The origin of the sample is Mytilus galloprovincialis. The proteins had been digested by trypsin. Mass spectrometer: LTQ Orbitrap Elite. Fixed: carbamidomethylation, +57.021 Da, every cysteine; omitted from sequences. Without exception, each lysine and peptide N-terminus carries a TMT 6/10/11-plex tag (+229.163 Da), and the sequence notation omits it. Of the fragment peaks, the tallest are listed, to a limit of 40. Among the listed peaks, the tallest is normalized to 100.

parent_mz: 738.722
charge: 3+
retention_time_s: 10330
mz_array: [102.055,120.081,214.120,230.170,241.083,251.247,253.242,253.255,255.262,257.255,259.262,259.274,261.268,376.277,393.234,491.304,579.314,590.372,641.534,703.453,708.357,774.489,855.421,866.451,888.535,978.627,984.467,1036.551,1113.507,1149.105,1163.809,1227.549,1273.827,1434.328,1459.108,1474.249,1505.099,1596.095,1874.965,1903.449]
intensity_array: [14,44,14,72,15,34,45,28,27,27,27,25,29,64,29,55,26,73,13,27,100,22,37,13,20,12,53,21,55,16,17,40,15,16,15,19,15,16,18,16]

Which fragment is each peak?
imm E (102.055), imm F (120.081), int. NV (214.120), intact tag (230.170), y1 (376.277), b1 (393.234), y2 (491.304), b2 (579.314), y3 (590.372), y4 (703.453), b3 (708.357), y5 (774.489), b4 (855.421), y6 (888.535), b5 (984.467), b6 (1113.507), b7 (1227.549)

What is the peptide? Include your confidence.
YWEFEENVNALVDK (very high, 99%)

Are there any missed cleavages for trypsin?
None were missed.

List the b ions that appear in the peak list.
b1, b2, b3, b4, b5, b6 and b7.

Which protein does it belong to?
VWFD domain-containing protein (MGAL_10B092382A, A0A8B6HNF8), residues 2493 to 2506 (other genes whose proteins hold it: 1).